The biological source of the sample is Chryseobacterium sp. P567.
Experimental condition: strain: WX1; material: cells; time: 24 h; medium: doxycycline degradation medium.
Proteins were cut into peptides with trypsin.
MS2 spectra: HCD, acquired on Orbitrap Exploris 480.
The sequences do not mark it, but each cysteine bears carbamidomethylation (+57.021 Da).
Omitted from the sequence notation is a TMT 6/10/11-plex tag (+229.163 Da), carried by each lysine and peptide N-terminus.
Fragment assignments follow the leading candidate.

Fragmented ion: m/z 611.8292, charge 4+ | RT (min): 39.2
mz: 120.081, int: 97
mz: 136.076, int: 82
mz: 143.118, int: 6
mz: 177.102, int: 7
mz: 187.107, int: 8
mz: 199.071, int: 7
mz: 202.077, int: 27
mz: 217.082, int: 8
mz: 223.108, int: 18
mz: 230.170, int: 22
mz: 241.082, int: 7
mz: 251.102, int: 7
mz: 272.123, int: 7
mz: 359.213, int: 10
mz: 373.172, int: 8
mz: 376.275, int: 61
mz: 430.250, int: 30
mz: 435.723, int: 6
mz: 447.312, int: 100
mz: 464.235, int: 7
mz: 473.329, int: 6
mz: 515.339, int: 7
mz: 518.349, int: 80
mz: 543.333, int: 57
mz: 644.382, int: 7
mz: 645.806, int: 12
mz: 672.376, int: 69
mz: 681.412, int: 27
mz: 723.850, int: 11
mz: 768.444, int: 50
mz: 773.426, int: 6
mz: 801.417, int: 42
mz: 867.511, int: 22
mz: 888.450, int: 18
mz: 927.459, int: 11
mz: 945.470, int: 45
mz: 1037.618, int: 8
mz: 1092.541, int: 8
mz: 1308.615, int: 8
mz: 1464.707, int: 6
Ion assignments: 376.28 y1 | 447.31 y2 | 518.35 y3 | 681.41 y4 | 768.44 y5 | 867.51 y6 | 1037.62 y8 | 359.21 b1 | 430.25 b2 | 543.33 b3 | 672.38 b4 | 801.42 b5 | 888.45 b6 | 945.47 b7 | 1092.54 b8 | 1308.62 b10 | 1464.71 b12 | 927.46 b7-H2O | 515.34 a3 | 644.38 a4 | 773.43 a5 | 187.11 VS internal | 199.07 ES-H2O internal | 217.08 ES internal | 223.11 SY-CO internal | 251.10 SY internal | 272.12 DVG internal | 373.17 TDVG internal | 120.08 immonium F | 136.08 immonium Y | 230.17 whole tag
Putative peptide: EALEESGFTDVGIVSYAAK, 0.99
Modified residues: only the fixed ones
Chemical formula: C104[13C]8H176N22[15N]2O36
Calculated monoisotopic mass: 2443.2888 Da
Cleavages seen: 17 of 18
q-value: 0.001
Measured neutral mass: 2443.288 Da